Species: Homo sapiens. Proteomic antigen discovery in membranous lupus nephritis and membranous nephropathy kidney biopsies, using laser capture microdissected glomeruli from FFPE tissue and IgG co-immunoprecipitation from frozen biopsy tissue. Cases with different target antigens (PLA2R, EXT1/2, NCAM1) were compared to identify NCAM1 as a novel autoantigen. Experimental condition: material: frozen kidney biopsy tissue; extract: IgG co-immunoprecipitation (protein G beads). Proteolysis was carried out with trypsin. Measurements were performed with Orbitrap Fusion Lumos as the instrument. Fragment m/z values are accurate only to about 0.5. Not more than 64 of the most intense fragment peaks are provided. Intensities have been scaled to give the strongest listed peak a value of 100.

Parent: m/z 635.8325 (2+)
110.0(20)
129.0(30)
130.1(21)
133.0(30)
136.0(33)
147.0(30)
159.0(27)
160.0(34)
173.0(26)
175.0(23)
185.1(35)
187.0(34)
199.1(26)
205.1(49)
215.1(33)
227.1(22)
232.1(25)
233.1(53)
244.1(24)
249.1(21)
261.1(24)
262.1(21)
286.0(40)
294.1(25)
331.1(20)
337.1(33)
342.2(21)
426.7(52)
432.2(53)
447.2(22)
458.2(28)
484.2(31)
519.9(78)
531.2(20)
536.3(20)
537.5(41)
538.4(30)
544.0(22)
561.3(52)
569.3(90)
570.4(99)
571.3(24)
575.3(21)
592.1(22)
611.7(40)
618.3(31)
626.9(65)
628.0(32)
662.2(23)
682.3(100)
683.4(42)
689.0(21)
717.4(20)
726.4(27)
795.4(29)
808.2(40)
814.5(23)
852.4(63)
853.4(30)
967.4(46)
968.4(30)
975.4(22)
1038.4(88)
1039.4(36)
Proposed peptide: MTADGILHTVGR
How sure: 99%
Chemical formula: C53H91N17O17S
Calculated mass: 1269.6500 Da
Bonds covered: 11 of 11
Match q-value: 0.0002
Annotation: imm(H) (110.0), y1 (175.0), a2 (205.1), b2-18 or y2-17 (215.1), y2 (232.1), b2 (233.1), b3-18 (286.0), y3 (331.1), y8^2 (426.7), y4 (432.2), b5-18 (458.2), y9^2 (484.2), y10^2 (519.9), y5 (569.3), y11^2 (570.4), p-18^2 (626.9), y6 (682.3), y6 isotope (683.4), y7 (795.4), y8 (852.4), y8 isotope (853.4), y9 (967.4), y9 isotope (968.4), y10 (1038.4)